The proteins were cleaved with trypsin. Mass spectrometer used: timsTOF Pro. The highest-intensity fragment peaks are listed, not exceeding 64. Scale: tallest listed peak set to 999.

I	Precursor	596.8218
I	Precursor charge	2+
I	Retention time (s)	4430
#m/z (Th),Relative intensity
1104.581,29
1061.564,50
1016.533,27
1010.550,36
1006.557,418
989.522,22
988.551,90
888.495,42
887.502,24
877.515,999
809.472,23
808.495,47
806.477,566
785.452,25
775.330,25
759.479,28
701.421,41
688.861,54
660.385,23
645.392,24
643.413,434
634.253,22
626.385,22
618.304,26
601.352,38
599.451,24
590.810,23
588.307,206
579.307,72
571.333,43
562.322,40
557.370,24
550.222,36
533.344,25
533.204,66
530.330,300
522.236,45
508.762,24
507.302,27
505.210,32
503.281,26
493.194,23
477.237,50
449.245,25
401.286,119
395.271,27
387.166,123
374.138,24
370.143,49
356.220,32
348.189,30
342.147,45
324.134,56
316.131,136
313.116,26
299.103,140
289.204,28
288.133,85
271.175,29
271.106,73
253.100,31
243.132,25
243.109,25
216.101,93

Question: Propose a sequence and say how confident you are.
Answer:
1. WEAYIELLR: 0.99

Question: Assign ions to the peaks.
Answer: int. IE (243.132); y2-17 (271.175); a2 (288.133); b2 (316.131); int. AYI (348.189); int. IEL (356.220); b3 (387.166); y3 (401.286); int. EAYI (477.237); y4 (530.330); precursor-17(2+) (588.307); y5-17 (626.385); y5 (643.413); y6 (806.477); y7 (877.515); y8-18 (988.551); y8-17 (989.522); y8 (1006.557)

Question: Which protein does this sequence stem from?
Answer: Poly [ADP-ribose] polymerase (XAT740_LOCUS9462, A0A814BMW0, Adineta ricciae), residues 18 to 26; number of other genes with the same peptide: 2.